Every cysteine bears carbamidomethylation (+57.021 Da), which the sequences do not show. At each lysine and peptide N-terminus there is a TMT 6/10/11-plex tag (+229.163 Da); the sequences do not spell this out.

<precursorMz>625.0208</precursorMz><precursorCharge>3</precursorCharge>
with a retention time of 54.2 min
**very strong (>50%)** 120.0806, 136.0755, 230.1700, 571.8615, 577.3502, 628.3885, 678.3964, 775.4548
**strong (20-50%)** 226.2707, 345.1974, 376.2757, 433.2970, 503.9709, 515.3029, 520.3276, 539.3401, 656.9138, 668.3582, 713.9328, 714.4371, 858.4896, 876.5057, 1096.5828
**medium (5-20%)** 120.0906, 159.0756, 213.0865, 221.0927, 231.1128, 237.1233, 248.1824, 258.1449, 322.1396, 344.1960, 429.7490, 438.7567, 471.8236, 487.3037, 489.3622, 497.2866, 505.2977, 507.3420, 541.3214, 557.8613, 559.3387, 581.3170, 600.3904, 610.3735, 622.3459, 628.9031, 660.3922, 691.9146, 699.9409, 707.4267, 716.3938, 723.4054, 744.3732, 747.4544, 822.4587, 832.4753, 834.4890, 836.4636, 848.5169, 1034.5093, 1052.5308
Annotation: 376.2757 (y1 +K); 433.2970 (y2 +G); 520.3276 (y3 +S); 577.3502 (y4 +G); 678.3964 (y5 +T); 834.4890 (y7 +GV); 345.1974 (b1 +N[Deamidated]); 515.3029 (b3 +GL); 628.3885 (b4 +L); 775.4548 (b5 +F); 876.5057 (b6 +T); 1096.5828 (b8 +YG); 559.3387 (y4-H2O); 660.3922 (y5-H2O); 497.2866 (b3-H2O); 610.3735 (b4-H2O); 858.4896 (b6-H2O); 487.3037 (a3); 600.3904 (a4); 159.0756 (int(TG)); 221.0927 (int(YG)); 258.1449 (int(GVT)); 322.1396 (int(TYG)); 120.0806 (F immonium); 136.0755 (Y immonium); 230.1700 (tag ion)
Suggested sequence: N[Deamidated]GLLFTYGVTGSGK
How sure: firm
Modifications: deamidation on N1
Molecular formula: C80[13C]8H139N17[15N]2O25
Monoisotopic mass: 1872.0399 Da
Precursor mass error: +0.4 ppm
Backbone bonds with an ion: 12 of 13
Protein match: Kinesin-like protein KIF23 (KIF23, Q02241)
Location: 105-118
Organism: Homo sapiens
Order not fixed by the main ion series: G2-L3

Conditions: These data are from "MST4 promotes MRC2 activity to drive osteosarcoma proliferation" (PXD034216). Species: Homo sapiens. Experimental condition: strain: SaOS-2; material: osteosarcoma cells; tmt mix: MST4 overexpression and empty vector control, three replicates each. For digestion, trypsin was used. Instrument: Orbitrap Fusion (fragmentation by HCD).